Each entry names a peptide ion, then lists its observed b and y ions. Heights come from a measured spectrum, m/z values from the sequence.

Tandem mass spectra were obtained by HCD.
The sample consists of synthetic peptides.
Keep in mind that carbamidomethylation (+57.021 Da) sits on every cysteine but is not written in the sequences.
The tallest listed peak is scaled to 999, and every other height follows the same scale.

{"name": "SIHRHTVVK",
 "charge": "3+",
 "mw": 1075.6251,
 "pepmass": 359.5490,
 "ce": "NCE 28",
 "ions": {"147.113": [275, "y1"], "173.128": [999, "y3(2+)"], "246.181": [153, "y2"], "316.175": [148, "b5(2+)"], "366.699": [249, "b6(2+)"], "416.233": [175, "b7(2+)"], "438.762": [489, "y7(2+)"], "465.767": [108, "b8(2+)"], "631.342": [127, "b5"]}}

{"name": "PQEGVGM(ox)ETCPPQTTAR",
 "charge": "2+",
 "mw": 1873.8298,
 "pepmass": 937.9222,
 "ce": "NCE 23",
 "ions": {"175.119": [137, "y1"], "226.119": [192, "b2"], "355.161": [275, "b3"], "448.251": [176, "y4"], "511.251": [366, "b5"], "770.416": [999, "y7"], "825.367": [223, "y15(2+)"], "844.351": [173, "b8"], "930.446": [416, "y8"], "1031.494": [232, "y9"], "1105.429": [325, "b10"], "1160.536": [118, "y10"], "1364.593": [328, "y12"]}}

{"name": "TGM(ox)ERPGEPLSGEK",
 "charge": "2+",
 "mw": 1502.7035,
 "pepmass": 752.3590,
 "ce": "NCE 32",
 "ions": {"147.113": [491, "y1"], "276.155": [254, "y2"], "333.177": [449, "y3"], "420.209": [732, "y4"], "486.216": [298, "b9(2+)"], "535.285": [216, "y10(2+)"], "591.255": [290, "b5"], "630.346": [994, "y6"], "874.372": [999, "b8"], "913.463": [708, "y9"], "1084.509": [276, "b10"], "1171.541": [249, "b11"], "1228.563": [195, "b12"], "1357.605": [481, "b13"]}}

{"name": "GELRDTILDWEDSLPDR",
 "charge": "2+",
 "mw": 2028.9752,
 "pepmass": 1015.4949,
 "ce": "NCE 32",
 "ions": {"175.119": [583, "y1"], "290.146": [11, "y2"], "387.199": [236, "y3"], "456.257": [89, "b4"], "500.283": [17, "y4"], "571.283": [141, "b5"], "587.315": [999, "y5"], "672.331": [25, "b6"], "702.342": [151, "y6"], "785.415": [45, "b7"], "831.384": [53, "y7"], "865.921": [19, "y14(2+)"], "898.499": [61, "b8"], "922.463": [930, "y15(2+)"], "1013.526": [907, "b9"], "1017.464": [867, "y8"], "1132.491": [76, "y9"], "1199.605": [17, "b10"], "1245.575": [90, "y10"], "1328.648": [58, "b11"], "1443.675": [251, "b12"], "1459.706": [62, "y12"], "1574.733": [19, "y13"], "1643.791": [18, "b14"], "1855.871": [18, "b16"]}}

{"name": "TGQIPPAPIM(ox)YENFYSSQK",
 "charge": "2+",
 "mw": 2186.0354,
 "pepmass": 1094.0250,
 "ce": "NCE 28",
 "ions": {"147.113": [5, "y1"], "159.076": [5, "b2"], "275.171": [5, "y2"], "287.135": [182, "b3"], "362.203": [9, "y3"], "400.219": [58, "b4"], "449.235": [11, "y4"], "497.272": [17, "b5"], "594.325": [2, "b6"], "612.299": [8, "y5"], "665.362": [40, "b7"], "759.367": [3, "y6"], "761.848": [7, "y12(2+)"], "797.366": [9, "y13(2+)"], "845.893": [16, "y14(2+)"], "873.410": [8, "y7"], "875.499": [2, "b9"], "894.419": [999, "y15(2+)"], "950.961": [27, "y16(2+)"], "1002.453": [3, "y8"], "1165.516": [2, "y9"], "1312.551": [7, "y10"], "1522.688": [41, "y12"], "1593.725": [2, "y13"], "1690.778": [12, "y14"], "1787.831": [43, "y15"]}}

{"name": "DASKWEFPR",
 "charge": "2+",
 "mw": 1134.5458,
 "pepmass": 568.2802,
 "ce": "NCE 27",
 "ions": {"175.119": [58, "y1"], "187.071": [135, "b2"], "272.172": [160, "y2"], "274.103": [80, "b3"], "359.164": [4, "b6(2+)"], "367.685": [6, "y5(2+)"], "402.198": [107, "b4"], "419.240": [290, "y3"], "431.732": [290, "y6(2+)"], "475.248": [549, "y7(2+)"], "510.767": [480, "y8(2+)"], "548.283": [443, "y4"], "588.278": [112, "b5"], "717.320": [90, "b6"], "734.362": [999, "y5"], "862.457": [108, "y6"], "864.389": [44, "b7"], "949.489": [94, "y7"], "961.441": [10, "b8"]}}

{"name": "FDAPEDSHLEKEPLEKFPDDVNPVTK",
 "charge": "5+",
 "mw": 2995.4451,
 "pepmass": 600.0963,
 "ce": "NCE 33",
 "ions": {"147.113": [104, "y1"], "222.644": [85, "y4(2+)"], "248.160": [333, "y2"], "263.103": [999, "b2"], "279.666": [13, "y5(2+)"], "334.140": [125, "b3"], "347.229": [41, "y3"], "431.193": [7, "b4"], "444.282": [337, "y4"], "492.753": [247, "y9(2+)"], "501.268": [5, "y13(3+)"], "533.619": [107, "y14(3+)"], "558.325": [138, "y5"], "566.288": [59, "y10(2+)"], "619.332": [16, "y16(3+)"], "630.335": [30, "y11(2+)"], "657.393": [57, "y6"], "662.346": [44, "y17(3+)"], "694.856": [26, "y12(2+)"], "699.812": [6, "b12(2+)"], "700.040": [8, "y18(3+)"], "751.398": [20, "y13(2+)"], "772.420": [59, "y7"], "774.737": [11, "y20(3+)"], "799.925": [144, "y14(2+)"], "813.080": [18, "y21(3+)"], "856.094": [45, "y22(3+)"], "864.446": [14, "y15(2+)"], "887.447": [43, "y8"], "888.445": [91, "y23(3+)"], "928.494": [18, "y16(2+)"], "984.500": [272, "y9"], "993.015": [12, "y17(2+)"], "1131.568": [58, "y10"], "1259.663": [13, "y11"], "1388.706": [7, "y12"]}}

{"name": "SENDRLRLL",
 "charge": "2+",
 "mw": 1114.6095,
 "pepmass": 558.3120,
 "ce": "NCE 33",
 "ions": {"132.102": [113, "y1"], "217.082": [309, "b2"], "245.186": [137, "y2"], "331.125": [20, "b3"], "335.740": [999, "y5(2+)"], "393.253": [58, "y6(2+)"], "401.287": [135, "y3"], "436.223": [595, "b7(2+)"], "446.152": [21, "b4"], "450.275": [623, "y7(2+)"], "492.765": [74, "b8(2+)"], "514.371": [209, "y4"], "514.796": [39, "y8(2+)"], "602.253": [119, "b5"], "715.337": [61, "b6"]}}

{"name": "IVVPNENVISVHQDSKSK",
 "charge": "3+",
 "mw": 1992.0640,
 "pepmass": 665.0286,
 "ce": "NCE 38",
 "ions": {"147.113": [200, "y1"], "213.160": [999, "b2"], "234.145": [184, "y2"], "312.228": [23, "b3"], "415.212": [43, "y7(2+)"], "449.272": [116, "y4"], "564.299": [119, "y5"], "692.357": [128, "y6"], "792.902": [40, "y14(2+)"], "829.416": [271, "y7"], "841.429": [105, "y15(2+)"], "928.485": [89, "y8"], "1015.517": [312, "y9"], "1128.601": [204, "y10"]}}

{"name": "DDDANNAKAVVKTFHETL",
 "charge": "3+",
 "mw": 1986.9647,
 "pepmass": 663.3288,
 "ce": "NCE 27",
 "ions": {"132.102": [392, "y1"], "231.061": [919, "b2"], "233.150": [593, "y2"], "346.088": [949, "b3"], "417.125": [186, "b4"], "438.235": [230, "y7(2+)"], "487.769": [162, "y8(2+)"], "499.251": [251, "y4"], "672.388": [174, "y12(2+)"], "716.248": [137, "b7"], "729.409": [344, "y13(2+)"], "747.367": [352, "y6"], "786.431": [741, "y14(2+)"], "813.897": [916, "b15(2+)"], "821.949": [575, "y15(2+)"], "875.462": [420, "y7"], "878.418": [541, "b16(2+)"], "879.463": [999, "y16(2+)"], "915.380": [404, "b9"], "928.942": [484, "b17(2+)"], "974.531": [334, "y8"], "1014.449": [251, "b10"]}}

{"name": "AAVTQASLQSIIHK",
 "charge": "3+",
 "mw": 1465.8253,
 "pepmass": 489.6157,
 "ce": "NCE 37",
 "ions": {"143.081": [557, "b2"], "147.113": [999, "y1"], "242.150": [373, "b3"], "284.172": [887, "y2"], "397.256": [430, "y3"], "471.256": [310, "b5"], "597.372": [461, "y5"], "725.430": [273, "y6"], "838.515": [140, "y7"], "925.547": [512, "y8"], "996.584": [714, "y9"]}}

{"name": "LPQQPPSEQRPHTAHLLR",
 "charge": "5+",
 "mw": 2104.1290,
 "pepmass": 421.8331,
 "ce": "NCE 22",
 "ions": {"175.119": [16, "y1"], "201.147": [13, "y3(2+)"], "211.144": [31, "b2"], "269.677": [27, "y4(2+)"], "283.168": [3, "y7(3+)"], "288.203": [22, "y2"], "305.195": [4, "y5(2+)"], "339.203": [49, "b3"], "355.719": [18, "y6(2+)"], "367.553": [7, "y9(3+)"], "401.287": [30, "y3"], "410.239": [122, "y10(3+)"], "453.253": [127, "y11(3+)"], "467.261": [374, "b4"], "472.775": [9, "y8(2+)"], "482.264": [506, "y12(3+)"], "514.615": [999, "y13(3+)"], "523.271": [4, "b14(3+)"], "538.346": [27, "y4"], "546.966": [433, "y14(3+)"], "550.825": [5, "y9(2+)"], "564.314": [66, "b5"], "568.957": [4, "b15(3+)"], "589.652": [9, "y15(3+)"], "609.383": [10, "y5"], "614.855": [27, "y10(2+)"], "679.376": [22, "y11(2+)"], "710.431": [7, "y6"], "722.892": [58, "y12(2+)"], "771.418": [23, "y13(2+)"], "819.945": [5, "y14(2+)"], "944.542": [2, "y8"]}}